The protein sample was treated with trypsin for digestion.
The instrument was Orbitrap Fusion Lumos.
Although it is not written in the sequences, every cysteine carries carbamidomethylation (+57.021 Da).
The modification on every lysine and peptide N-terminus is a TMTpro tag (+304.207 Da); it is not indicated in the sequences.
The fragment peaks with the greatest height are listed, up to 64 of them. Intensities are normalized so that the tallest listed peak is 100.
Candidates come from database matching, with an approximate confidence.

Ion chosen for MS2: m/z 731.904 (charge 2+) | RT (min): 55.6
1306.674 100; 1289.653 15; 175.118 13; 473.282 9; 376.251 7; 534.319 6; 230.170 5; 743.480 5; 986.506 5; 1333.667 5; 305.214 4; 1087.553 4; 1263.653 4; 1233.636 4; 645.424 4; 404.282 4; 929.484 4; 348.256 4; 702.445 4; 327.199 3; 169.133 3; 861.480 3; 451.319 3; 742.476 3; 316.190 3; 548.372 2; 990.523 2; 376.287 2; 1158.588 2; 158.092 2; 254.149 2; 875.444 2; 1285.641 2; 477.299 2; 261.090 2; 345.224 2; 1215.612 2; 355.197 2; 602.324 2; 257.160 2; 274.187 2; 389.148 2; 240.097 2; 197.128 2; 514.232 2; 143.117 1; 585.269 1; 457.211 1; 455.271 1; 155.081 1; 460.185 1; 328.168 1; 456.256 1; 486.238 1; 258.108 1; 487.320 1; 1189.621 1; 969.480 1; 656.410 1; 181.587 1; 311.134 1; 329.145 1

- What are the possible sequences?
  ATGPVMEQAVR
Conf.: very strong, 99%

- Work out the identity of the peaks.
  - y1-17, 158.09
- y1, 175.12
- int. GPV, 254.15
- y2-17, 257.16
- y2, 274.19
- tag ion, 305.21
- int. EQA-18, 311.13
- int. PVM, 328.17
- int. EQA, 329.15
- y3, 345.22
- a1, 348.26
- int. TGPV, 355.20
- b1, 376.25
- int. MEQ, 389.15
- y4-18, 455.27
- y4-17, 456.26
- int. PVME, 457.21
- int. MEQA, 460.19
- y4, 473.28
- b2, 477.30
- b3, 534.32
- int. PVMEQ, 585.27
- y5, 602.32
- b6, 861.48
- y8, 929.48
- y9-17, 969.48
- y9, 986.51
- b7, 990.52
- y10, 1087.55
- b9, 1189.62